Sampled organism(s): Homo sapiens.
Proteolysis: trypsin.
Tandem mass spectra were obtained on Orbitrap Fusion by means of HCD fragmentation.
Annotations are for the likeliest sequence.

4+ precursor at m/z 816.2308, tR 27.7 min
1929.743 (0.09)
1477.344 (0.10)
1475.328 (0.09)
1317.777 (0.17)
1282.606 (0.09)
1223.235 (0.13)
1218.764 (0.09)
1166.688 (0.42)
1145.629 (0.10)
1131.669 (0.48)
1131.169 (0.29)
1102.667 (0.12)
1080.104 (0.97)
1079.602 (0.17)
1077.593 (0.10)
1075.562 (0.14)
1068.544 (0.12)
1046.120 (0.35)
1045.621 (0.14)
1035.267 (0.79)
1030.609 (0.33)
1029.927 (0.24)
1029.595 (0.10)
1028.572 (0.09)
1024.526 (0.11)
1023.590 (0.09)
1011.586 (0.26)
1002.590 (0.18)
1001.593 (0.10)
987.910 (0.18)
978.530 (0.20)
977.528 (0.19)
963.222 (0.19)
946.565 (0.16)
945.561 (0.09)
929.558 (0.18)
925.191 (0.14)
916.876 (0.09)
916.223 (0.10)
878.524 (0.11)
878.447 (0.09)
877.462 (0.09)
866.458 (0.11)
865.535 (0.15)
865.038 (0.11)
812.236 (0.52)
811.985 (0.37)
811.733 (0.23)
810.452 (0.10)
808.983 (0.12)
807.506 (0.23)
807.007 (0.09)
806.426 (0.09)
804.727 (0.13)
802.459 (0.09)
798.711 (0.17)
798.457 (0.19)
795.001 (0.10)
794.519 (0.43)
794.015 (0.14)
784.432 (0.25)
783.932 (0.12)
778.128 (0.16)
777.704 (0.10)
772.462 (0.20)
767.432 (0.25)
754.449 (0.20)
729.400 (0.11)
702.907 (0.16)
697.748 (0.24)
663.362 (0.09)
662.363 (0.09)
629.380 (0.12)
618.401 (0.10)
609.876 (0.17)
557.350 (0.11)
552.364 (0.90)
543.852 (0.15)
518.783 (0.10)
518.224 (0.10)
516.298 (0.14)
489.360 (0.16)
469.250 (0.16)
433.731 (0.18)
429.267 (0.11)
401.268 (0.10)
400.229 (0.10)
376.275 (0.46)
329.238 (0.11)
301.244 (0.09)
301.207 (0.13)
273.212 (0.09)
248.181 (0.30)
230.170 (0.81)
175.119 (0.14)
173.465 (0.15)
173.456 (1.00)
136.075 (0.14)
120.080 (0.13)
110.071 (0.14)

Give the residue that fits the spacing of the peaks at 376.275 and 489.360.
Subtraction gives 113.085, which matches the residue mass of leucine or isoleucine (L/I) (113.084).

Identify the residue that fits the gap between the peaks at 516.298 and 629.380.
The step is 113.082; leucine or isoleucine (L/I) has residue mass 113.084 and matches it.

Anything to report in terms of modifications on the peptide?
Yes, the peptide has a TMT 6/10/11-plex tag on the N-terminus, a TMT 6/10/11-plex tag on K14, a TMT 6/10/11-plex tag on K20 and a TMT 6/10/11-plex tag on K23.

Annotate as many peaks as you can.
376.275,y1
489.360,y2
618.401,y3
552.364,y5++
609.876,y6++
702.907,y8++
767.432,y9++
1002.590,y11++
1046.120,y12++
697.748,y12+++
1102.667,y13++
1131.169,y14++
754.449,y14+++
1166.688,y15++
778.128,y15+++
1223.235,y16++
878.524,y18+++
987.910,y22+++
301.207,b1
429.267,b3
516.298,b4
629.380,b5
1001.593,b9
865.038,b14++
929.558,b15++
1080.104,b18++
925.191,b21+++
543.852,y5-NH3++
273.212,a1
401.268,a3
811.733,precursor-H2O++++
811.985,precursor-NH3++++
230.170,tag ion
812.236,precursor-NH3++++ M+1
865.535,b14++ M+1
1131.669,y14++ M+1

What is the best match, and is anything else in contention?
#1 (+229.16)-AGASISTLAGLSLK(+229.16)EGEDQK(+229.16)EIK(+229.16) 0.99

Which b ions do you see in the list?
b1, b3, b4, b5, b9, b14, b15, b18 and b21.